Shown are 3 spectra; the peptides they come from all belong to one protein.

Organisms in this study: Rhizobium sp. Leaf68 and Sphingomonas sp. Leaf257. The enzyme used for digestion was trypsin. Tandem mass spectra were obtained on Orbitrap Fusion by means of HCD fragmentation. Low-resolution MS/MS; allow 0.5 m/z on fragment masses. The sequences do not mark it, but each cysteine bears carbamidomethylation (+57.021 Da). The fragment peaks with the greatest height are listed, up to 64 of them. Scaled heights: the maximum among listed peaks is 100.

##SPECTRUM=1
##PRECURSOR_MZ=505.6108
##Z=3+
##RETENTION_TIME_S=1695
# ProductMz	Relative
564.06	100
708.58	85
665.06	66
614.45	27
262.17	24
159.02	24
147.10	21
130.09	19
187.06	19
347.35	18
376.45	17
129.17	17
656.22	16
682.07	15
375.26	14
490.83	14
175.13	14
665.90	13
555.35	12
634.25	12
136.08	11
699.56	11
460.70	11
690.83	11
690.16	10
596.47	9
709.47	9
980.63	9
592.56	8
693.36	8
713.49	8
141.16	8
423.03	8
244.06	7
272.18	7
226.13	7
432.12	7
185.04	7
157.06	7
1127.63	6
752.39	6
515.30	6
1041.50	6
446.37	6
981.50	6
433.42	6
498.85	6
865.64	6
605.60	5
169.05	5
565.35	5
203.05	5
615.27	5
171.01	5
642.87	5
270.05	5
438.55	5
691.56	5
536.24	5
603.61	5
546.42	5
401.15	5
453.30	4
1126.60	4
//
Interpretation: VSTTPLRQQELDK
How sure: 0.99
Peaks accounted for:
y1-H2O: 129.17
y1-NH3: 130.09
y1: 147.10
a2: 159.02
b2-H2O: 169.05
b2: 187.06
y2: 262.17
b3-H2O: 270.05
y3: 375.26
y9 3+: 376.45
y8 2+: 515.30
y9 2+: 564.06
y10 2+: 614.45
y11 2+: 665.06
y12-H2O 2+: 699.56
y12 2+: 708.58
y9: 1126.60

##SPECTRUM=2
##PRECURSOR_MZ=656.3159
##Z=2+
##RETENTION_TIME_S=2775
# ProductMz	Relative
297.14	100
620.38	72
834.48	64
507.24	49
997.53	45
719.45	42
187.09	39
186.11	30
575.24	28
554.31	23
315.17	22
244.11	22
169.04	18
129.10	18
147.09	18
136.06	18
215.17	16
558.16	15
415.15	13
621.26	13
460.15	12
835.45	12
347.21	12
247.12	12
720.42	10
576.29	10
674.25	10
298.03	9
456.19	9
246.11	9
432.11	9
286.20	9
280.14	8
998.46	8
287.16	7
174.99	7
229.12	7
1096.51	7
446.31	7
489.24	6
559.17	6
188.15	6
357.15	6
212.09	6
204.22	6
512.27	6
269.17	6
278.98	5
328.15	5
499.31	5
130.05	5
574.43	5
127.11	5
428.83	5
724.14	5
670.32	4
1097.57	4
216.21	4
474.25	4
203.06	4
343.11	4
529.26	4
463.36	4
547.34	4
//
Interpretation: EGQYDVICTVK
How sure: 0.99
Peaks accounted for:
y1-H2O: 129.10
immonium Y: 136.06
y1: 147.09
b2-H2O: 169.04
b2: 187.09
y2-NH3: 229.12
y2: 246.11
b3-H2O: 297.14
b3: 315.17
y3: 347.21
b4-H2O: 460.15
y4-H2O: 489.24
y8 2+: 499.31
y4: 507.24
y9-H2O 2+: 554.31
b5-H2O: 575.24
b5-H2O isotope: 576.29
y5: 620.38
y5 isotope: 621.26
b6-H2O: 674.25
y6: 719.45
y6 isotope: 720.42
y7: 834.48
y7 isotope: 835.45
y8: 997.53
y8 isotope: 998.46

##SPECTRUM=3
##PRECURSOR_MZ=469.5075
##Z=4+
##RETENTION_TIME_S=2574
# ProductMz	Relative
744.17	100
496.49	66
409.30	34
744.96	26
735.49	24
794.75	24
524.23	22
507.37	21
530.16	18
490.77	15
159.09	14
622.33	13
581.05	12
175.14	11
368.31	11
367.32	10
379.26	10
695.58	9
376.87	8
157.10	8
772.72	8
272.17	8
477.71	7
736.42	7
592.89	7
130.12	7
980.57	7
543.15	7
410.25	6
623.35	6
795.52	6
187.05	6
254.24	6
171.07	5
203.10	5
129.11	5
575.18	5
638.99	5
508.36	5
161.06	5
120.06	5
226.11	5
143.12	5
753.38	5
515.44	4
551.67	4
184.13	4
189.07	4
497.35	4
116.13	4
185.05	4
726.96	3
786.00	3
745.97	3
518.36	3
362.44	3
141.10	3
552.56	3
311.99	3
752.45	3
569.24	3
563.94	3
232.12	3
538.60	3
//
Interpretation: VSTTPLRQQELDKFGR
How sure: 0.99
Peaks accounted for:
immonium F: 120.06
a2: 159.09
y1: 175.14
b2: 187.05
y2: 232.12
y4 2+: 254.24
y6 2+ or y9-H2O 3+: 368.31
y3: 379.26
y12 3+ or y8 2+: 496.49
y4: 507.37
y4 isotope: 508.36
y13 3+: 530.16
y5: 622.33
y5 isotope: 623.35
y10 2+: 638.99
y11 2+: 695.58
y6: 735.49
y6 isotope: 736.42
y12 2+: 744.17
y13 2+: 794.75

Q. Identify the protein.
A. Small ribosomal subunit protein uS9 (rpsI, A0A147JAZ4, Sphingomonas sanguinis).

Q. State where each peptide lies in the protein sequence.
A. VSTTPLRQQELDK (40-52), VSTTPLRQQELDKFGR (40-55), EGQYDVICTVK (108-118).

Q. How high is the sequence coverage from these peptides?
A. Out of 180 residues, 27; that is 15%.